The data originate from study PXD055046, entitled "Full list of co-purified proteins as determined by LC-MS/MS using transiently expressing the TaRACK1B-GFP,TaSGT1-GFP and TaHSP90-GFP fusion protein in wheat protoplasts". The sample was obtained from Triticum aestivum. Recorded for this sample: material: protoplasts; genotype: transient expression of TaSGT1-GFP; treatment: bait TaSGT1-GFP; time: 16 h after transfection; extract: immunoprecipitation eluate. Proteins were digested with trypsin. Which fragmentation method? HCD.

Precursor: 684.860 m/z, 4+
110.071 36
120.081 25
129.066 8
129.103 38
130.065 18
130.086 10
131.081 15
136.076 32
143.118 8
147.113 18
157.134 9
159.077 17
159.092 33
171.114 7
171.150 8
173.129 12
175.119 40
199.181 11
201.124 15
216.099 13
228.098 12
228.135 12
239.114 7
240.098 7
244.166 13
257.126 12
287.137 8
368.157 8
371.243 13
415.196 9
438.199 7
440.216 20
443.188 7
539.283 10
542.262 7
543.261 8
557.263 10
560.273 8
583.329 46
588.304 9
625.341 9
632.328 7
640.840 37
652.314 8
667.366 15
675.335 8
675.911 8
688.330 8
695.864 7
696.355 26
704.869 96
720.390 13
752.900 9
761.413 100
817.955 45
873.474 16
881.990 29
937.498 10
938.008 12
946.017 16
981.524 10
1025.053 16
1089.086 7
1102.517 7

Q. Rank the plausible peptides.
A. GTSSQVQSAQQLIQDSLATHREPVR [fairly high]

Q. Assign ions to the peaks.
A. imm. H = 110.071; a2 = 131.081; b2 = 159.077; internal SL-CO = 173.129; y1 = 175.119; internal SL = 201.124; internal SQ = 216.099; b3-H2O = 228.098; internal QV = 228.135; internal TH = 239.114; internal QQ = 257.126; internal QSA = 287.137; y3 = 371.243; internal QSAQ = 415.196; b5-H2O = 443.188; b6-H2O = 542.262; b6 = 560.273; y10++ = 583.329; y11-NH3++ = 632.328; y11++ = 640.840; b7 = 688.330; y12-H2O++ = 695.864; y12-NH3++ = 696.355; y12++ = 704.869; y13-NH3++ = 752.900; y13++ = 761.413; y14++ = 817.955; y15-NH3++ = 873.474; y15++ = 881.990; y16-NH3++ = 937.498; y16-NH3++ isotope = 938.008; y16++ = 946.017; y17++ = 981.524; y18++ = 1025.053; y19++ = 1089.086; b11 = 1102.517

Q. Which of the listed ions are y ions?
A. y1, y3, y10, y11, y12, y13, y14, y15, y16, y17, y18 and y19.

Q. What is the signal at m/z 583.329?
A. m/z 583.329 corresponds to y10++, i.e. the last 10 residues (SLATHREPVR), charge 2+.

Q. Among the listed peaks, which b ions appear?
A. b2, b6, b7 and b11.

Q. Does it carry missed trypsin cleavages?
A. Missed cleavages: 1; C-terminal to R21.